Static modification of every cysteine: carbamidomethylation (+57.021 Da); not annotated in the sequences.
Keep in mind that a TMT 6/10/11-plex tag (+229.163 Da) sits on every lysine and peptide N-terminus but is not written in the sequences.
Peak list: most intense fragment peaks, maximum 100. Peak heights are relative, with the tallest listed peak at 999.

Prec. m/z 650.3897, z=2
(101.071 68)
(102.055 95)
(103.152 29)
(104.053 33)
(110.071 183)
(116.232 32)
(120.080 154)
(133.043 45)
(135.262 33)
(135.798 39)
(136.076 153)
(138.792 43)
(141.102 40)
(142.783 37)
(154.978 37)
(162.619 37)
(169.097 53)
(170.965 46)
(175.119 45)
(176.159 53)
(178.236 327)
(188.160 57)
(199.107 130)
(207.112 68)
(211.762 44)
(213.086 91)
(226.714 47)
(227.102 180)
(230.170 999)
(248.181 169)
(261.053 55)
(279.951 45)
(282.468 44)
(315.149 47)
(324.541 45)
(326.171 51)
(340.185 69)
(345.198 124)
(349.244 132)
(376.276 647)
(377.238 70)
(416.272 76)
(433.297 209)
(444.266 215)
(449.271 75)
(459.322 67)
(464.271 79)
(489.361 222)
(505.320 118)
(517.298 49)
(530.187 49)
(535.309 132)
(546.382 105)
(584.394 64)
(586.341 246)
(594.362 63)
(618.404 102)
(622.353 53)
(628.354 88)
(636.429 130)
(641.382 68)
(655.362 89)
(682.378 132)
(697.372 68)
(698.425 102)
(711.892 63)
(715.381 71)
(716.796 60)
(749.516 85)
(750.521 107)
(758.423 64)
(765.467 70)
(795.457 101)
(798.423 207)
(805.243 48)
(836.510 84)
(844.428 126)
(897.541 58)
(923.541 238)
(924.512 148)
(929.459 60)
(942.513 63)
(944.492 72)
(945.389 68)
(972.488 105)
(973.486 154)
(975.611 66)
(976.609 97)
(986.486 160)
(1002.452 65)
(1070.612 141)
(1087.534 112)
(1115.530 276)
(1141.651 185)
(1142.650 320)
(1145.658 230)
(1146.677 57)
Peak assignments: y1 376.276, y2 505.320, y3 618.404, y4 765.467, y5 836.510, y6 923.541, b1 377.238, b2 464.271, b3 535.309, b4 682.378, b5 795.457, b6 924.512, b3-H2O 517.298, a1 349.244, precursor-H2O++ 641.382, Imm-E 102.055, Imm-F 120.080, intact tag 230.170
Rank 1: FSAFLEK [confident, 99%]
Modifications: only the fixed ones
Elemental formula: C57[13C]8H100N10[15N]2O15
Precursor error: +0.6 ppm
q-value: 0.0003
Protein match: Alpha-1,4 glucan phosphorylase (PYGL, A0ABI7VWS2)
Position in protein: 576-582
Protein's organism: Felis catus
Neutral mass: 1298.765 Da
Residues the ladder does not order: none

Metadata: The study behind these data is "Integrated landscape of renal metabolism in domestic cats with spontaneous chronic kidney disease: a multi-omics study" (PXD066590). The sample was obtained from Felis catus. Sample conditions: material: kidney cortex. Proteins were proteolysed with trypsin. Spectra were acquired on Orbitrap Fusion Lumos.